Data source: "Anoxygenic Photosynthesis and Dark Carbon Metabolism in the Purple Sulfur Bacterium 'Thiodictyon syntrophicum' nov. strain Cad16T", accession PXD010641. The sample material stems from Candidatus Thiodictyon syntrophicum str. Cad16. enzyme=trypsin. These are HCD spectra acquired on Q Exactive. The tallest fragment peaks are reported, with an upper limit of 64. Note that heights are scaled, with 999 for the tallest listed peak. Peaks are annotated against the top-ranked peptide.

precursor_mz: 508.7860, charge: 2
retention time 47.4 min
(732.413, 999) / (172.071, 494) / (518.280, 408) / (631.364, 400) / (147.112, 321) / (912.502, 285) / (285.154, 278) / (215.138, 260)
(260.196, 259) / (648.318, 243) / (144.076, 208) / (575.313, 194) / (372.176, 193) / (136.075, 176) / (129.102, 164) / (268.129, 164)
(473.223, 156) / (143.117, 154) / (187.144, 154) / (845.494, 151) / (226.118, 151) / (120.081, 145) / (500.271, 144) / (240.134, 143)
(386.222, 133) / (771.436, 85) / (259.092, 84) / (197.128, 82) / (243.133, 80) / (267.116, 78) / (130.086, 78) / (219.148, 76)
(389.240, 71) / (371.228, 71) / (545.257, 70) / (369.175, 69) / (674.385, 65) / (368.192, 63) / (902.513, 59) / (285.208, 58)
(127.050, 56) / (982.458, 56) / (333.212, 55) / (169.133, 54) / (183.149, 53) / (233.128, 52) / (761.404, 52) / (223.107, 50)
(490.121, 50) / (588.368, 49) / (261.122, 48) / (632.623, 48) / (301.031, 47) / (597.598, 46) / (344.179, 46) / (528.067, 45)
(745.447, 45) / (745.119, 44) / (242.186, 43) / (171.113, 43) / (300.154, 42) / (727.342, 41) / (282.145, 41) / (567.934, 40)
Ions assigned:
147.112: y1 +K
260.196: y2 +L
389.240: y3 +E
518.280: y4 +E
631.364: y5 +I
732.413: y6 +T
845.494: y7 +L
902.513: y8 +G
172.071: b2 +NG
285.154: b3 +L
129.102: y1-H2O
130.086: y1-NH3
242.186: y2-H2O
371.228: y3-H2O
268.129: b3-NH3
368.192: b4-H2O
369.175: b4-NH3
144.076: a2
500.271: prec-NH3(2+)
143.117: GL-CO internal
171.113: GL internal
187.144: LT-CO internal
197.128: LT-H2O internal
215.138: LT internal
243.133: IE internal
259.092: EE internal
344.179: TIE internal
372.176: IEE internal
473.223: TIEE internal
Ranking:
* NGLTIEELK - near certain
PTMs: none
Calculated mass: 1015.5550 Da
Mass error: +2.4 ppm
Bonds covered: 8 of 8
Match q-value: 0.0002
Source protein: Chaperone SurA (surA, A0A2K8U4R0)
Order not fixed by the main ion series: none